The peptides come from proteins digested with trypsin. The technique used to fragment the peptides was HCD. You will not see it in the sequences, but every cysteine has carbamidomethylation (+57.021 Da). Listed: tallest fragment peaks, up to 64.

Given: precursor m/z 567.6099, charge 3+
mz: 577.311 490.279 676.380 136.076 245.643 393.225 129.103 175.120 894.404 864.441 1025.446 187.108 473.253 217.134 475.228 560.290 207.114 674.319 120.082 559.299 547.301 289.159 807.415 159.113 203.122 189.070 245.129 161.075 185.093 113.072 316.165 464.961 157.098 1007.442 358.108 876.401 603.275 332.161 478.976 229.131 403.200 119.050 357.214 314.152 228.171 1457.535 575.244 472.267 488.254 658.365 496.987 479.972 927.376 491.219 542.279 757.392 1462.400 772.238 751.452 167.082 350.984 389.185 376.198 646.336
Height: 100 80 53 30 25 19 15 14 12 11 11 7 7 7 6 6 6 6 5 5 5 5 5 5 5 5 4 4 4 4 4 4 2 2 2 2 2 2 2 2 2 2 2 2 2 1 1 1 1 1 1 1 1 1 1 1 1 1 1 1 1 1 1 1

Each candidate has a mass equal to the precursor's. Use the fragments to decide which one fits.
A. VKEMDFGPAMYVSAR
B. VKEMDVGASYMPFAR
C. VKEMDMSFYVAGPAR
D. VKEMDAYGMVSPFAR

D, VKEMDAYGMVSPFAR. Matches among the b and y ions: 5 for A, 8 for B, 5 for C and 15 for D.

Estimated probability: 95%
Fragment annotation: immonium F (120.08) | immonium Y (136.08) | int SP-CO (157.10) | int VS-CO (159.11) | int GM-CO (161.08) | int SP-H2O (167.08) | y1 (175.12) | int SP (185.09) | int VS (187.11) | int GM (189.07) | int PF-CO (217.13) | b2 (228.17) | y2-NH3 (229.13) | int PF (245.13) | y4^2 (245.64) | y5^2 (289.16) | int SPF-H2O (314.15) | int PFA (316.17) | int SPF (332.16) | b3 (357.21) | y3-NH3 (376.20) | int KEM (389.19) | y3 (393.23) | int SPFA (403.20) | y4-H2O (472.27) | y4-NH3 (473.25) | b4 (488.25) | y4 (490.28) | y5-H2O (559.30) | y5 (577.31) | y6-H2O (658.37) | b6 (674.32) | y6 (676.38) | y7 (807.42) | y8 (864.44) | b8-H2O (876.40) | b8 (894.40) | b9-H2O (1007.44) | b9 (1025.45)